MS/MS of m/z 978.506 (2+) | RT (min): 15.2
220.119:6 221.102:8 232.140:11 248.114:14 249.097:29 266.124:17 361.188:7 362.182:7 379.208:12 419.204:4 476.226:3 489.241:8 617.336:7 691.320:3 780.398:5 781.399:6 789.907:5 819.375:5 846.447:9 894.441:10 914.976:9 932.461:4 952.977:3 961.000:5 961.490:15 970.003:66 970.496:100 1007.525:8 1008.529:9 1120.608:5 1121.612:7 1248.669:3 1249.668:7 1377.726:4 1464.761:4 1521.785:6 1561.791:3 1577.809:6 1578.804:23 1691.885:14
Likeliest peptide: QHLGGSQQLLNYKQEGR, firm
Modified residues: none; Molecular formula: C83H134N28O27; Share of listed intensity explained: 41%; Protein match: Semenogelin-2 (SEMG2, Q02383); Location: 98-114; Taxon: Homo sapiens; Observed mass: 1954.997 Da
Peak assignments: y2 at 232.14; b2-H2O at 248.11; b2-NH3 at 249.10; b2 at 266.12; b3-NH3 at 362.18; b3 at 379.21; b4-NH3 at 419.20; b5-NH3 at 476.23; y4 at 489.24; y5 at 617.34; b7-NH3 at 691.32; y6 at 780.40; b14-NH3²⁺ at 789.91; b8-NH3 at 819.38; y7 at 894.44; b9-NH3 at 932.46; y8 at 1007.53; y8 13C at 1008.53; y9 at 1120.61; y10 at 1248.67; y14 at 1577.81; b14-NH3 at 1578.80

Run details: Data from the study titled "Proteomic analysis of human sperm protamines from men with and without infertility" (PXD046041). This sample is of Homo sapiens origin. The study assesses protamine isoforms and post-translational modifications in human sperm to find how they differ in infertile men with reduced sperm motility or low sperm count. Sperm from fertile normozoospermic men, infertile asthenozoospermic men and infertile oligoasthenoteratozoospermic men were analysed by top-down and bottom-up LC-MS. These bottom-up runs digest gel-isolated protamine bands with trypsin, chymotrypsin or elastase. Conditions of this sample: material: sperm; extract: acid-extracted protamines, gel bands of protamine 1 and 2. Digestion was done with trypsin. The instrument was Orbitrap Fusion Lumos.